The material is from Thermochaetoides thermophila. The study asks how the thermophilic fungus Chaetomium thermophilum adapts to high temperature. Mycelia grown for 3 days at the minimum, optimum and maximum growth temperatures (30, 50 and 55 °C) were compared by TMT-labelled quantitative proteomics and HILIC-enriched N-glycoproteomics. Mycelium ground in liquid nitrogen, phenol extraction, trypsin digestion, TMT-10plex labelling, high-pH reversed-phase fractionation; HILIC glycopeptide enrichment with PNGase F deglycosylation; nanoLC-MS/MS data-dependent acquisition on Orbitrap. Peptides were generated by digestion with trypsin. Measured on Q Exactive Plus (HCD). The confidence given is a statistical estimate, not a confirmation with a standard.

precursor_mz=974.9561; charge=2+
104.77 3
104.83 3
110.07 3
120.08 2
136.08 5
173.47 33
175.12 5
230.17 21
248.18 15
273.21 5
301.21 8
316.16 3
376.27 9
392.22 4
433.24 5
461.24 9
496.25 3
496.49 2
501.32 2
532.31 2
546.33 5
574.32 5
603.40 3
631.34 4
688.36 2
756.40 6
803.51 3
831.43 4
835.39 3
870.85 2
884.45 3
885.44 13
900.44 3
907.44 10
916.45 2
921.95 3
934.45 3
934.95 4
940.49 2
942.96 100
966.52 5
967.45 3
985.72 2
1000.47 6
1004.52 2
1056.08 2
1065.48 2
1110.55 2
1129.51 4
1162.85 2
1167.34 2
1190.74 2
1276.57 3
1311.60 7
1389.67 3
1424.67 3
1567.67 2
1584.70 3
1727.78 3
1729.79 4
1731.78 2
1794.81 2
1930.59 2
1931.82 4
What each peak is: 175.12 -> y1, 496.25 -> y4, 756.40 -> y6, 885.44 -> y7, 1000.47 -> y8, 301.21 -> b1, 461.24 -> b2, 574.32 -> b3, 631.34 -> b4, 688.36 -> b5, 835.39 -> b6, 316.16 -> y3-NH3, 1311.60 -> y12-CH4SO, 1424.67 -> y13-CH4SO, 1584.70 -> y14-CH4SO, 1129.51 -> b9-CH4SO, 1276.57 -> b10-CH4SO, 1389.67 -> b11-CH4SO, 273.21 -> a1, 433.24 -> a2, 546.33 -> a3, 942.96 -> precursor-CH4SO(2+), 120.08 -> imm(F), 136.08 -> imm(Y), 230.17 -> intact tag
ID: (+229.16)-AC(+57.02)IGGM(+15.99)NDEFIYSAR
Reliability: 0.99
Calculated mass: 1947.9022 Da; Share of listed intensity explained: 59%; Cleavages seen: 11 of 14; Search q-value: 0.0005; Protein: aspartyl aminopeptidase (CTHT_0070450, G0SHL4); Position in protein: 248-262; Order taken from the database: F10-I11, Y12-A14